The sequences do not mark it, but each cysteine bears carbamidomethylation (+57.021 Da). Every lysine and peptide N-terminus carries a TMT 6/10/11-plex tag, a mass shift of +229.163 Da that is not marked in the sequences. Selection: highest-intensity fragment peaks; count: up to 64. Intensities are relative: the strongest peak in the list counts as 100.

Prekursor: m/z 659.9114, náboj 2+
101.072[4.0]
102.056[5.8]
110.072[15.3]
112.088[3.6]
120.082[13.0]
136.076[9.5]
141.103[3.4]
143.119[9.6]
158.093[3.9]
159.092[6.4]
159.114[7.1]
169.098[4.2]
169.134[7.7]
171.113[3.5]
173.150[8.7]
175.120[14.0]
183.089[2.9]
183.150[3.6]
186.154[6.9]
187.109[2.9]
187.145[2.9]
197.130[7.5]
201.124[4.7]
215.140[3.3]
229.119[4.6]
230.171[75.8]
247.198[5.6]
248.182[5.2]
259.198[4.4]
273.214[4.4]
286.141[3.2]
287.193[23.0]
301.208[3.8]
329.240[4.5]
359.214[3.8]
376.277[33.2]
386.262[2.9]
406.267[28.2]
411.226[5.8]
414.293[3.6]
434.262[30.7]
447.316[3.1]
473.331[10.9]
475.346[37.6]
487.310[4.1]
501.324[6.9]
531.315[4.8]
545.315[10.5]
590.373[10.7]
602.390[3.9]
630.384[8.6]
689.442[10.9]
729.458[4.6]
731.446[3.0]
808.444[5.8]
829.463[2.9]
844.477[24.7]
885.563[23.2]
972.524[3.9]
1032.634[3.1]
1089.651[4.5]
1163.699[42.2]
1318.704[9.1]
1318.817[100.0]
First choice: GFPVVDVK
Chance of being right: 99%
Modified residues: only the fixed ones; Formula: C57[13C]8H105N11[15N]2O15; Monoisotopic mass: 1317.8062 Da; Intensity explained: 61%; Protein: Elongation factor G (fusA, Q0K611); Protein positions: 565-572; Protein's organism: Cupriavidus necator; Specificity: one end was not made by the enzyme; Residues the ladder does not order: none
Ion assignments:
* 120.082 = immonium F
* 230.171 = tag ion
* 259.198 = a1
* 287.193 = b1
* 376.277 = y1
* 406.267 = a2
* 411.226 = internal-PVVD
* 434.262 = b2
* 475.346 = y2
* 531.315 = b3
* 590.373 = y3
* 602.390 = a4
* 630.384 = b4
* 689.442 = y4
* 729.458 = b5
* 844.477 = b6
* 885.563 = y6
* 1032.634 = y7
* 1318.817 = prec

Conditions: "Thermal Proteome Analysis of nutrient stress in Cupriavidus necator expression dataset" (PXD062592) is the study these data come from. The sample under study is from Cupriavidus necator H16. Sample conditions: strain: H16; material: cells. The protein sample was treated with trypsin for digestion. Data acquired on Q Exactive. The peak lists were processed by MaxQuant, which moves fragments of known charge to their 1+ m/z.